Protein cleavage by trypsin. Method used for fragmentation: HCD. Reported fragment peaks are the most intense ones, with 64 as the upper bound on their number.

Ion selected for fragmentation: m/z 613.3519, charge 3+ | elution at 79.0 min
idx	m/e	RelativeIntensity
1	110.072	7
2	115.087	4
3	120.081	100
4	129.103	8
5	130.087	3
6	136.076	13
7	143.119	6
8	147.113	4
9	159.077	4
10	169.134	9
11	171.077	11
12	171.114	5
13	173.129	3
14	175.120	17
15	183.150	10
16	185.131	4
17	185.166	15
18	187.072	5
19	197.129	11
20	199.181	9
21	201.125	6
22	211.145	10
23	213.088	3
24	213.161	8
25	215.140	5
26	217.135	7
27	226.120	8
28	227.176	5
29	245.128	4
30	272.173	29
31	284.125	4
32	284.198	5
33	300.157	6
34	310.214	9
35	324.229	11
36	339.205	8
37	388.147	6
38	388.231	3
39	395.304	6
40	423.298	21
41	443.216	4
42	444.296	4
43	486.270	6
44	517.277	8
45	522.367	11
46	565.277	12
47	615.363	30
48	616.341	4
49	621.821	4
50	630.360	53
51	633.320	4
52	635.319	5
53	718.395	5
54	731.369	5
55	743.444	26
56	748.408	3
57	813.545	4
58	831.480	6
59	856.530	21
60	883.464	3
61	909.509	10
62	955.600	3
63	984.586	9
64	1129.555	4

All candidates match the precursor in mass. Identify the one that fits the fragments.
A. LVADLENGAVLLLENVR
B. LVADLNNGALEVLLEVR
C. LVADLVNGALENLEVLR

Candidate A. The matched b and y ions number 10 for A, 3 for B and 4 for C.

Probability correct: 99%
Peak assignments: 175.120 [y1]; 185.166 [a2]; 213.161 [b2]; 284.198 [b3]; 300.157 [int ADL]; 388.231 [y3]; 517.277 [y4]; 630.360 [y5]; 743.444 [y6]; 856.530 [y7]; 883.464 [b9]; 955.600 [y8]